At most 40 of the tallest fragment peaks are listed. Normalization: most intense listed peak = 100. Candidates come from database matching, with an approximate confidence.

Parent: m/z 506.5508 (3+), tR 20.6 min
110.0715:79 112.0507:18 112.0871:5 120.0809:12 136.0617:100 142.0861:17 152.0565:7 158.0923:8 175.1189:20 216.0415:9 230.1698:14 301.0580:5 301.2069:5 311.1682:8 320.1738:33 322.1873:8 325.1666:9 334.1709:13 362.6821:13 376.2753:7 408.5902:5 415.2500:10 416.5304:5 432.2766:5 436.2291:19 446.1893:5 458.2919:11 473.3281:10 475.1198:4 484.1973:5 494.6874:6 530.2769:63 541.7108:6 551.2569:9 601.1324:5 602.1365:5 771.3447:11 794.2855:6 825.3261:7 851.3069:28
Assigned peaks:
ion	m/z
imm H	110.0715
imm R-NH3	112.0871
imm F	120.0809
y1-NH3	158.0923
y1	175.1189
imm Y(ph)	216.0415
whole tag	230.1698
int(GY(ph))	301.0580
b1	301.2069
y2	322.1873
b4-H2O(2+)	325.1666
b4(2+)	334.1709
b5(2+)	362.6821
b2	415.2500
y3	436.2291
b6(2+)	484.1973
y7(2+)	494.6874
b3	530.2769
b7(2+)	541.7108
y4	551.2569
y5	794.2855
y6	851.3069
Best match: (tmt)-ANDHGY(ph)DNFR 99%
Theoretical neutral mass: 1516.6299 Da
Precursor mass error: +0.4 ppm
Matched intensity: 57%
Backbone bonds with an ion: 9 of 9
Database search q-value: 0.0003
Precursor neutral mass: 1516.631 Da
Order not fixed by the main ion series: none

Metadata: Organism of origin: Homo sapiens. Sample details: strain: patient-derived xenograft line GBM84; material: glioblastoma xenograft tumour tissue; health: glioblastoma; method: TMT6plex labelling. For digestion, trypsin was used. The method of fragmentation was HCD.